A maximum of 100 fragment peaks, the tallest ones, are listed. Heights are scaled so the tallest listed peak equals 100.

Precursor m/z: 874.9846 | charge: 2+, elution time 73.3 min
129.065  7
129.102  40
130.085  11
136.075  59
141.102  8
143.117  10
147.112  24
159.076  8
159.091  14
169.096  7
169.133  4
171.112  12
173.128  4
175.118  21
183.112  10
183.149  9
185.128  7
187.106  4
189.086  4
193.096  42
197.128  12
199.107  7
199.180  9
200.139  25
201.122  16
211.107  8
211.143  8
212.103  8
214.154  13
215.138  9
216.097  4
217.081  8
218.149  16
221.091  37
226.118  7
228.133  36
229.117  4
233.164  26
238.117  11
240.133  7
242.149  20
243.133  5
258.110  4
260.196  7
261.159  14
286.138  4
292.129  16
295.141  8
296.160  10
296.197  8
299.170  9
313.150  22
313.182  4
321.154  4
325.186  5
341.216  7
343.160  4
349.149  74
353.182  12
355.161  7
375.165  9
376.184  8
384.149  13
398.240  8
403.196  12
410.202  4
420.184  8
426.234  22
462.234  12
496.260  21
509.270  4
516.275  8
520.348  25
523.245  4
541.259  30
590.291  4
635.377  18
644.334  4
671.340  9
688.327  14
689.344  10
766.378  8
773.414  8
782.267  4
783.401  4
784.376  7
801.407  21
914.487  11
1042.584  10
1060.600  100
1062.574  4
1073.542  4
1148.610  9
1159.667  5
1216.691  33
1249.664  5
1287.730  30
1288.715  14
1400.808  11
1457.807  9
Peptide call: GYQIAGVPTNIDFLIK - 0.99
Theoretical neutral mass: 1747.9509 Da; Error: +2.2 ppm; Backbone bonds with an ion: 10 of 15; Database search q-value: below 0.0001; Protein: Biotin carboxylase (PTTT1_LOCUS44121, A0A8J9SUM0); Position in protein: 423-438; Taxon: Phaeodactylum tricornutum
Labelled peaks: y1-18 129.102 | y1-17 130.085 | imm. Y 136.075 | y1 147.112 | a2 193.096 | b2 221.091 | internal-AGV 228.133 | internal-IAG 242.149 | y2 260.196 | internal-PTN-18 295.141 | internal-PTN 313.150 | a3 321.154 | internal-AGVP 325.186 | internal-IAGV 341.216 | internal-NID 343.160 | b3 349.149 | internal-IDF 376.184 | internal-PTNI 426.234 | b4 462.234 | y4 520.348 | internal-PTNID 541.259 | b6 590.291 | y5 635.377 | internal-PTNIDF 688.327 | y9-18 1042.584 | y9 1060.600 | y10 1159.667 | y11 1216.691 | y12 1287.730 | y13 1400.808

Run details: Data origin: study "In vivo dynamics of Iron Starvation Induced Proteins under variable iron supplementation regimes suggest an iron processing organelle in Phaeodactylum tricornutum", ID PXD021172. Sample species: Phaeodactylum tricornutum. For digestion, trypsin was used. For these measurements the instrument was Q Exactive Plus.